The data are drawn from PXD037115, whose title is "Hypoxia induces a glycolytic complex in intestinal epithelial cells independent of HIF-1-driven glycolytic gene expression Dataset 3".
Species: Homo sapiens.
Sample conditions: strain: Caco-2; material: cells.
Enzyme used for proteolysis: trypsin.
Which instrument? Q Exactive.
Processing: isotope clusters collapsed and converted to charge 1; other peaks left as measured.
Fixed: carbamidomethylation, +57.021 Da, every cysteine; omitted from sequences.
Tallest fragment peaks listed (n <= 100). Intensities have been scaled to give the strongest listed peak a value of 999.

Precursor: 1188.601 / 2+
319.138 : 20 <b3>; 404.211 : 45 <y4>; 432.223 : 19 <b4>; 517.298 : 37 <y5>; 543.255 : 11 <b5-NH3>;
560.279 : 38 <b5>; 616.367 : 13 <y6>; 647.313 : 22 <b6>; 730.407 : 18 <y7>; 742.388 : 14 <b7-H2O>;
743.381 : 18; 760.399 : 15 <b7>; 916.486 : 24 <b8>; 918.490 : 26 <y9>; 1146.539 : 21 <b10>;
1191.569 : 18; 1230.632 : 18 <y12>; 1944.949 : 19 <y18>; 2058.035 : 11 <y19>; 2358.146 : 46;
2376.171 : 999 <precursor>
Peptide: NGFIQSLK[+27.9949]DDPSQSTNVLGEAK
Confidence: fairly confident
Calculated mass: 2375.1605 Da
Share of listed intensity explained: 94%
Backbone bonds with an ion: 12 of 21
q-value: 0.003
From protein: Immunoglobulin G-binding protein A (spa, P38507)
Species: Staphylococcus aureus
Neutral mass: 2375.187 Da